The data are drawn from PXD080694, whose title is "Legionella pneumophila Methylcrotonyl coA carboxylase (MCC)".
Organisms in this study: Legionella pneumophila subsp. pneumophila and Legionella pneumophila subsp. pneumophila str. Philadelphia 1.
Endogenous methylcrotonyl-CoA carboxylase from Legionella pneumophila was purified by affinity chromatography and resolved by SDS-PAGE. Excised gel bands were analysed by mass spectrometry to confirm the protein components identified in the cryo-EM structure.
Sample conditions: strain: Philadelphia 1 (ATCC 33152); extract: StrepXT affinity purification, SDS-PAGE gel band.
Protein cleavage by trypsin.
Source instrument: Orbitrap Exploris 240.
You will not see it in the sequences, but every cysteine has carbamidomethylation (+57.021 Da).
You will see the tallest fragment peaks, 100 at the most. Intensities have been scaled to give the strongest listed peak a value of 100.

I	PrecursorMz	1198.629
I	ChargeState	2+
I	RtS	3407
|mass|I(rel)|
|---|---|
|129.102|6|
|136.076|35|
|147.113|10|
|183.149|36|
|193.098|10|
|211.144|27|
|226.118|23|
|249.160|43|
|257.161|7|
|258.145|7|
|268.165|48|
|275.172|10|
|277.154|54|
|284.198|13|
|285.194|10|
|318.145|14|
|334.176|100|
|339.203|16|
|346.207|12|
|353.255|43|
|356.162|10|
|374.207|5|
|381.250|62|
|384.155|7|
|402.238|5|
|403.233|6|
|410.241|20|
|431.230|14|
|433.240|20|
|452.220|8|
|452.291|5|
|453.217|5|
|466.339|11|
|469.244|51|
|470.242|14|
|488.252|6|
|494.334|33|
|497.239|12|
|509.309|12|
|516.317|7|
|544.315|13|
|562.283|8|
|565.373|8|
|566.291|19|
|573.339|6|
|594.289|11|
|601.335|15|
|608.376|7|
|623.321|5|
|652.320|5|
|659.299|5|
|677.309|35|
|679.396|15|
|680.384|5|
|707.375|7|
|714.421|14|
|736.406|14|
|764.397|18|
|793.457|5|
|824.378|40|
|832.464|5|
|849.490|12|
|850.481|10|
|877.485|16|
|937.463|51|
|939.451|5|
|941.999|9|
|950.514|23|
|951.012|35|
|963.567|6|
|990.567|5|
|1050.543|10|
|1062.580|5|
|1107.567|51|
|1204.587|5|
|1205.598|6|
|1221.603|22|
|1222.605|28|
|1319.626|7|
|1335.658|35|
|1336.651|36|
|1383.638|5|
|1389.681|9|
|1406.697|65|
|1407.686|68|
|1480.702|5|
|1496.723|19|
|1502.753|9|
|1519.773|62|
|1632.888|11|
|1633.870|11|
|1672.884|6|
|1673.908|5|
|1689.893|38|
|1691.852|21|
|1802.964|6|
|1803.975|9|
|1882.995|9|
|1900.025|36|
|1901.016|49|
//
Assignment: LYGYPIGIIANNGILFS(fo)ESAQK 90%
Mods: formylation on S17
Formula: C111H170N26O33
Monoisotopic mass: 2395.2424 Da
Bond coverage: 20 of 21
Order not shown by the fragments: L1-Y2
Peak identities: y1-H2O (129.102) | Y immonium (136.076) | y1 (147.113) | internal-PI-CO (183.149) | internal-PI (211.144) | a2 (249.160) | y2-H2O (257.161) | y2-NH3 (258.145) | internal-PIG (268.165) | y2 (275.172) | b2 (277.154) | internal-IGI (284.198) | internal-GYP (318.145) | b3 (334.176) | y3 (346.207) | internal-YPI (374.207) | internal-PIGI (381.250) | internal-YGY (384.155) | internal-GYPI (431.230) | y4 (433.240) | a4 (469.244) | internal-PIGII (494.334) | b4 (497.239) | y5 (562.283) | internal-PIGIIA (565.373) | b5 (594.289) | y6-H2O (659.299) | y6 (677.309) | b6 (707.375) | a7 (736.406) | b7 (764.397) | y7 (824.378) | a8 (849.490) | b8 (877.485) | y8 (937.463) | y18-NH3++ (941.999) | y18++ (950.514) | y18++ isotope (951.012) | b9 (990.567) | y9 (1050.543) | y10 (1107.567) | y11-NH3 (1204.587) | y11-NH3 isotope (1205.598) | y11 (1221.603) | y11 isotope (1222.605) | y12 (1335.658) | y12 isotope (1336.651) | y13-NH3 (1389.681) | y13 (1406.697) | y14-NH3 (1502.753) | y14 (1519.773) | y16 (1689.893) | y17 (1802.964) | y17 isotope (1803.975) | y18-NH3 (1882.995) | y18 (1900.025) | y18 isotope (1901.016)